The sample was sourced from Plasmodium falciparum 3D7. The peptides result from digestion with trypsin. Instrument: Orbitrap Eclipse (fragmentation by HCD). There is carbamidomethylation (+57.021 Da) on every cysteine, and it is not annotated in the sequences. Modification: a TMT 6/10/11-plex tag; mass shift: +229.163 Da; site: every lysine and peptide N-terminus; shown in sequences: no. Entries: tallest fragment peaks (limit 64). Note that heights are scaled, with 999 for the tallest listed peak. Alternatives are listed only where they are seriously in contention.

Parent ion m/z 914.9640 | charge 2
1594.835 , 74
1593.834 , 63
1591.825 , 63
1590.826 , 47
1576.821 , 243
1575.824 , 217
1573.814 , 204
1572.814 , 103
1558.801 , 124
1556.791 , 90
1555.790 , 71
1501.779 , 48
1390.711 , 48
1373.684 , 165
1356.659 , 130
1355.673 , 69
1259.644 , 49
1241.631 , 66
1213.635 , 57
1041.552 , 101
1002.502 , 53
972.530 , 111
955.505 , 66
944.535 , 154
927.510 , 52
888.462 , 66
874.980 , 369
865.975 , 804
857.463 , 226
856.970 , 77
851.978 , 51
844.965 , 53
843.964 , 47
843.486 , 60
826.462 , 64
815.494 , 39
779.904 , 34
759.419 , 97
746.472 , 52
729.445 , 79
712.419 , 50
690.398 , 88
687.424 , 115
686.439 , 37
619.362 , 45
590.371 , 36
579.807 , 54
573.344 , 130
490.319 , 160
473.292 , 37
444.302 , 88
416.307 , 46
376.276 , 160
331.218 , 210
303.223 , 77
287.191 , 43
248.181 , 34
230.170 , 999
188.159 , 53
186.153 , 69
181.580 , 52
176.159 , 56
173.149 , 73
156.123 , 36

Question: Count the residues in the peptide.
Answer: Residues: 11.

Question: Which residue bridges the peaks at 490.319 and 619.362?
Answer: Delta = 129.043; match: glutamate (E) (residue mass 129.043).

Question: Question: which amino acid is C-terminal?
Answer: Lysine, i.e. K.

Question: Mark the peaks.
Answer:
mz,ion
230.170,cleaved tag
303.223,a1
331.218,b1
376.276,y1
416.307,a2
444.302,b2
473.292,y2-NH3
490.319,y2
573.344,b3
579.807,y8-H3PO4++
619.362,y3
690.398,y4
712.419,b4-NH3
729.445,b4
759.419,y5-H3PO4
815.494,a5
826.462,b5-NH3
843.486,b5
865.975,precursor-H3PO4++
888.462,y6-H3PO4
944.535,a6
955.505,b6-NH3
972.530,b6
1002.502,y7-H3PO4
1041.552,b7-H3PO4
1241.631,b9-H3PO4
1355.673,b10-H3PO4

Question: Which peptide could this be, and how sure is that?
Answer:
- TIERNES(ph)AENK (firm)

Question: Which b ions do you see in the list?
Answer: b1, b2, b3, b4, b5 and b6.